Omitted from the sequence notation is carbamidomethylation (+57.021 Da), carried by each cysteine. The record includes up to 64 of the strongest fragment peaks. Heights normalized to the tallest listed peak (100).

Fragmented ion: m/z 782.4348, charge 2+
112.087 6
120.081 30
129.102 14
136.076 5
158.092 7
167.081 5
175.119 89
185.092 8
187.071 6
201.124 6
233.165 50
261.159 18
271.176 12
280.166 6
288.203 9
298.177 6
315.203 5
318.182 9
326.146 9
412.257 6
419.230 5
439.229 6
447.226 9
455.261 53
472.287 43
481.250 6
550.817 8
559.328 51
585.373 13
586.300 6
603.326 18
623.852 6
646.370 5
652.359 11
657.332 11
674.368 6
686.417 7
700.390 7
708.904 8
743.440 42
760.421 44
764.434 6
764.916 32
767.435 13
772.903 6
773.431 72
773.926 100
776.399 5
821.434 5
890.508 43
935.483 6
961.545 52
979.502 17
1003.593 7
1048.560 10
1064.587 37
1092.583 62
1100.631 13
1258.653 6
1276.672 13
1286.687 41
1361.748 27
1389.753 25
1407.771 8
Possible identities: {"FLGERAFGTLPSLR": "99%"}
Mods: none
Formula: C72H114N20O19
Calculated monoisotopic mass: 1562.8569 Da
Precursor error: -1.2 ppm
Neutral mass: 1562.855 Da
Order taken from the database: P11-S12
Fragment assignments:
112.087 imm R-NH3
120.081 imm F
158.092 y1-NH3
167.081 internal PS-H2O
175.119 y1
185.092 internal PS
187.071 internal GE
201.124 internal SL
233.165 a2
261.159 b2
271.176 y2-NH3
280.166 internal LPS-H2O
288.203 y2
298.177 internal LPS
318.182 b3
419.230 a4
447.226 b4
455.261 y4-NH3
472.287 y4
481.250 b9-H2O++
550.817 y10-NH3++
559.328 y10++
585.373 y5
586.300 b5-NH3
603.326 b5
623.852 y11++
646.370 a6
652.359 y12++
657.332 b6-NH3
674.368 b6
686.417 y6
700.390 y13-NH3++
708.904 y13++
743.440 y7
773.431 p-H2O++
773.926 p-NH3++
821.434 b7
890.508 y8
961.545 y9
979.502 b9
1064.587 a10
1092.583 b10
1100.631 y10-NH3
1258.653 b12-H2O
1276.672 b12
1286.687 y12-NH3
1389.753 b13

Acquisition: Experimental condition: run type: standard. Frag. method: HCD. Source: synthetic peptides.